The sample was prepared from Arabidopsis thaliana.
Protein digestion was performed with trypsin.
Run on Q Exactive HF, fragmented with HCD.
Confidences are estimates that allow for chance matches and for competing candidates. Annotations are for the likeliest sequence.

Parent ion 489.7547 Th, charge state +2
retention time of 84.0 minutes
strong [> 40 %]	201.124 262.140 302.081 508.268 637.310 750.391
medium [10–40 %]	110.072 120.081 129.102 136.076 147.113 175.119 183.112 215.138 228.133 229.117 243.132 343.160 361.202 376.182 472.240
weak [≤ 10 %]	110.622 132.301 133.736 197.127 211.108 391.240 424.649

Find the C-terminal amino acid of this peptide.
Residue: arginine (R).

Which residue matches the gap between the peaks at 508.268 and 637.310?
The observed gap, 129.042, agrees with the residue mass of glutamate (E), 129.043.

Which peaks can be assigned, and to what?
y1 175.119
y2 361.202
y3 508.268
y4 637.310
y5 750.391
b2 229.117
b2-18 211.108
a2 201.124
int IE-28 215.138
int IE 243.132
F immonium 120.081

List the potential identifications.
EVIEFWR 99%

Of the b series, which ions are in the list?
b2.